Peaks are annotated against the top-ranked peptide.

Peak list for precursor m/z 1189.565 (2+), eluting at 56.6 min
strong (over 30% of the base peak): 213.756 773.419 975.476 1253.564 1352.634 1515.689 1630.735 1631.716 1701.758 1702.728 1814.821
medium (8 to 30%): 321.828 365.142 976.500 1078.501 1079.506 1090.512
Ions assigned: 773.419 (y7+); 975.476 (y9+ +SD); 1090.512 (y10+ +D); 1253.564 (y11+ +Y); 1352.634 (y12+ +V); 1515.689 (y13+ +Y); 1630.735 (y14+ +D); 1701.758 (y15+ +A); 1814.821 (y16+ +L); 1702.728 (b15-NH3+); 365.142 (int NSY)
Sequence: AKNSYLADYVYDSDNQATLAR (prob. 0.90)
Formula: C103H156N28O37 | Calculated monoisotopic mass: 2377.1186 Da | Backbone bonds with an ion: 9 of 20 | Protein match: Zinc protease (SAMN04488557_2613, A0A1I7NLN6) | Precursor neutral mass: 2377.115 Da

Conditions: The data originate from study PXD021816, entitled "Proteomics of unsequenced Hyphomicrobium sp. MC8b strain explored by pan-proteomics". The sample was obtained from Hyphomicrobium sp. MC8b. Conditions of this sample: strain: MC8b; material: cells; medium: mineral minimal medium; time: exponential phase; genome: PRJEB40967. Enzyme used for proteolysis: trypsin. Recorded on Q Exactive HF.